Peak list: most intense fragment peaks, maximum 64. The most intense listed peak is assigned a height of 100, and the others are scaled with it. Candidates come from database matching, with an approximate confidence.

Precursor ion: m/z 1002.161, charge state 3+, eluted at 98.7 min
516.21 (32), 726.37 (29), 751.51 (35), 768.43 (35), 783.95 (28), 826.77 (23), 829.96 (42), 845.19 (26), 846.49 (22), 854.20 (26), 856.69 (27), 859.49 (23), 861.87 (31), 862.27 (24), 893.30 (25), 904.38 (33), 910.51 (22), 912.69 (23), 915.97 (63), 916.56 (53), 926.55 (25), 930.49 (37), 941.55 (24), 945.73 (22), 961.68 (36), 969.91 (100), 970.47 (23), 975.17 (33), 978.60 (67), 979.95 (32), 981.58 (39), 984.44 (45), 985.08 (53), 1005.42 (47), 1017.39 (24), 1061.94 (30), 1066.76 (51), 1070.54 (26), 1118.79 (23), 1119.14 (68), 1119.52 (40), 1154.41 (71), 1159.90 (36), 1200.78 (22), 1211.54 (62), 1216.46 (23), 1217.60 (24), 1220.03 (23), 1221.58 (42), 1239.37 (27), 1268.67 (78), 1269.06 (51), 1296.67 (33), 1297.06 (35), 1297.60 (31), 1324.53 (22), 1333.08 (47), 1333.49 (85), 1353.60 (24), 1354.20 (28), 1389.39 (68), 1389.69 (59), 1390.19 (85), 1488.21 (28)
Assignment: LLLENNANIADTGASTNAGFSPLHYAAMK, probability 0.99
Modifications: none
Molecular formula: C131H206N36O43S
Calculated monoisotopic mass: 3003.4760 Da
Matched intensity: 34%
Bonds covered: 13 of 28
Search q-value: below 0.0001
Source protein: Uncharacterized protein (AB1Y20_011754, A0AB34IIB9)
Organism: Prymnesium parvum
Precursor neutral mass: 3003.461 Da
Stretches of unproven order: G13-A18, G19-F20, P22-K29
Peak identities:
516.21 32 none
726.37 29 none
751.51 35 none
768.43 35 b7
783.95 28 none
826.77 23 none
829.96 42 none
845.19 26 none
846.49 22 none
854.20 26 none
856.69 27 none
859.49 23 none
861.87 31 y17++
862.27 24 none
893.30 25 none
904.38 33 none
910.51 22 none
912.69 23 y18++
915.97 63 none
916.56 53 none
926.55 25 none
930.49 37 y8
941.55 24 none
945.73 22 none
961.68 36 none
969.91 100 y19++
970.47 23 none
975.17 33 none
978.60 67 none
979.95 32 none
981.58 39 none
984.44 45 none
985.08 53 none
1005.42 47 y20++
1017.39 24 y9
1061.94 30 y21++
1066.76 51 b10
1070.54 26 none
1118.79 23 none
1119.14 68 y22++
1119.52 40 none
1154.41 71 y23++
1159.90 36 none
1200.78 22 none
1211.54 62 y24++ or b24++
1216.46 23 none
1217.60 24 none
1220.03 23 none
1221.58 42 y11
1239.37 27 none
1268.67 78 y25++
1269.06 51 none
1296.67 33 none
1297.06 35 none
1297.60 31 none
1324.53 22 none
1333.08 47 none
1333.49 85 y26++
1353.60 24 none
1354.20 28 none
1389.39 68 none
1389.69 59 y27++
1390.19 85 none
1488.21 28 none

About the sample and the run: This sample is of Prymnesium parvum origin. Sample details: strain: 12B1; material: lyophilized cell pellet; extract: tryptic peptides (urea/SDS lysate). Proteins were subjected to digestion with trypsin. Instrument: Orbitrap Fusion (fragmentation by CID). Fragment masses are of low resolution, good to about 0.5 m/z.